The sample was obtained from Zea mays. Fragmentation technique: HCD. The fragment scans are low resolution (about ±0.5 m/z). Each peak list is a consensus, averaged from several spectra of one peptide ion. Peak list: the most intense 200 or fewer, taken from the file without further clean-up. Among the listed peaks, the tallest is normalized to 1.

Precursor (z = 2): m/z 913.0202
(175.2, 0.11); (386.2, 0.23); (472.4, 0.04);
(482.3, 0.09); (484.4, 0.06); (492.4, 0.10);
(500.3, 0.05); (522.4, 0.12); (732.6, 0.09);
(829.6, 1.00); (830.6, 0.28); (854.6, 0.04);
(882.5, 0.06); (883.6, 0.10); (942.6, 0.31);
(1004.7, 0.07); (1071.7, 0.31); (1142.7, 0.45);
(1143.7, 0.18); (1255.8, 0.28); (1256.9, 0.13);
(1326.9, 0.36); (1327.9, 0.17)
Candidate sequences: {"AAQDIALAELPPIHPIR": "99%"}
Chemical formula: C83H137N23O23; Monoisotopic mass: 1824.0258 Da; Explained intensity: 91%; Bond coverage: 10 of 16
Fragment ions: 829.6 y(7), 1142.7 y(10), 1326.9 y(12), 1071.7 y(9), 942.6 y(8), 830.6 y(7) M+1, 1255.8 y(11), 386.2 b(4), 1143.7 y(10) M+1, 1327.9 y(12) M+1, 1256.9 y(11) M+1, 522.4 y(4), 175.2 y(1), 883.6 b(9), 732.6 y(6), 482.3 b(5)-NH3